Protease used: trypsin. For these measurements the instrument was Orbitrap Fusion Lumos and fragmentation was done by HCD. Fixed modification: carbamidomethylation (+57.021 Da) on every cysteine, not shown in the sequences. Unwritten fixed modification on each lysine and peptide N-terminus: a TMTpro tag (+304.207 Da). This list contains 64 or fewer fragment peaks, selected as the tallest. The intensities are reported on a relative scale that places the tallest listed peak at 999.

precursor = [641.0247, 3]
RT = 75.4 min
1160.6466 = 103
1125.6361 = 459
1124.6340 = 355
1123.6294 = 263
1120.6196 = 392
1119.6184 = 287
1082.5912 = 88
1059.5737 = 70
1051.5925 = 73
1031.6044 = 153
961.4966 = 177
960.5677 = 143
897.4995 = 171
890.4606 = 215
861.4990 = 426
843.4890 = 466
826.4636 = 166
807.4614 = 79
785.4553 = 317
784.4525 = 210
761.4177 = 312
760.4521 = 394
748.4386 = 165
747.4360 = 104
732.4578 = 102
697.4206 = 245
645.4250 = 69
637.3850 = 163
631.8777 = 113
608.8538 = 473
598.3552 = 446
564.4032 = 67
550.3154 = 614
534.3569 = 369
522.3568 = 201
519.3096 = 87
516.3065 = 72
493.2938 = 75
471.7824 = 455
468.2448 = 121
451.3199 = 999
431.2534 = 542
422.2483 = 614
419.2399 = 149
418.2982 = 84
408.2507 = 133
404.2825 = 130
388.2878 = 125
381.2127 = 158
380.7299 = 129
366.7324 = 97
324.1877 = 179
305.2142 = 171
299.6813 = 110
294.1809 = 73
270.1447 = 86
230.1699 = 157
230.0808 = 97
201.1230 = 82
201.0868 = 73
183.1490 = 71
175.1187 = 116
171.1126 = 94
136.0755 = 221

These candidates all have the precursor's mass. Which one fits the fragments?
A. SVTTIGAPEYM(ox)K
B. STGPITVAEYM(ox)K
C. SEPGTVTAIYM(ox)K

Answer: B
Match counts for b and y ions: 8 for A, 14 for B and 6 for C.

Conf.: 99%
Assigned peaks: 451.3199 is y1, 598.3552 is y2, 299.6813 is y2++, 761.4177 is y3, 381.2127 is y3++, 890.4606 is y4, 961.4966 is y5, 493.2938 is b2, 550.3154 is b3, 760.4521 is b5, 861.4990 is b6, 960.5677 is b7, 1031.6044 is b8, 1160.6466 is b9, 534.3569 is y2-CH4SO, 697.4206 is y3-CH4SO, 826.4636 is y4-CH4SO, 897.4995 is y5-CH4SO, 843.4890 is b6-H2O, 732.4578 is a5, 136.0755 is Imm-Y, 305.2142 is whole tag